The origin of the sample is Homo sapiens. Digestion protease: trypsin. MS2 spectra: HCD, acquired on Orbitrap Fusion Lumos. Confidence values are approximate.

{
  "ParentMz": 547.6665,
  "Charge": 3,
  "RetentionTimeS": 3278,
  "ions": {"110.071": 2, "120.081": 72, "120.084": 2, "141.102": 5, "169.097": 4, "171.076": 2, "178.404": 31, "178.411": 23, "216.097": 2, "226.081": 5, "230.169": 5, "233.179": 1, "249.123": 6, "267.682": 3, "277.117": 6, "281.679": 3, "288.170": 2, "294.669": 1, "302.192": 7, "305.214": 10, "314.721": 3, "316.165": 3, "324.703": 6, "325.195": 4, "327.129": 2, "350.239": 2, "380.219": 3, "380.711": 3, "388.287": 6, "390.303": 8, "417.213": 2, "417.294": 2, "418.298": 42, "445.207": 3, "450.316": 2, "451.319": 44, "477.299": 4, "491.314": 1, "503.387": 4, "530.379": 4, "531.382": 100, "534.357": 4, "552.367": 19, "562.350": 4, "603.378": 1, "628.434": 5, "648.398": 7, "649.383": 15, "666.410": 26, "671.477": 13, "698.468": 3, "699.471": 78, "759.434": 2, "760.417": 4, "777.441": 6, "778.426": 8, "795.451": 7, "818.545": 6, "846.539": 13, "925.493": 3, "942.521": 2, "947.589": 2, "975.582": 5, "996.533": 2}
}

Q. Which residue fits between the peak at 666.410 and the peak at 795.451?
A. The spacing of 129.041 matches glutamate (E), whose residue mass is 129.043.

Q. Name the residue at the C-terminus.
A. Lysine, written K.

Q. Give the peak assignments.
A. 120.081: F immonium | 141.102: PA-28 internal | 169.097: PA internal | 216.097: NT internal | 249.123: FE-28 internal | 267.682: y_2-18^2 | 277.117: FE internal | 305.214: intact tag | 316.165: PAF internal | 324.703: y_3-18^2 | 325.195: y_3-17^2 | 390.303: a_1 | 418.298: b_1 | 445.207: PAFE internal | 451.319: y_1 | 503.387: a_2 | 531.382: b_2 | 534.357: y_2-18 | 552.367: y_2 | 628.434: b_3 | 648.398: y_3-18 | 649.383: y_3-17 | 666.410: y_3 | 671.477: a_4 | 699.471: b_4 | 777.441: y_4-18 | 778.426: y_4-17 | 795.451: y_4 | 818.545: a_5 | 846.539: b_5 | 925.493: y_5-17 | 942.521: y_5 | 947.589: a_6 | 975.582: b_6 | 996.533: y_6-17

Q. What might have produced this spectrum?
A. [TMTpro]-LLPAFENTK[TMTpro]
Posterior probability: 99%

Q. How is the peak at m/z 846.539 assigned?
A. You are looking at b_5 at m/z 846.539, which corresponds to the first 5 residues (LLPAF), charge 1+.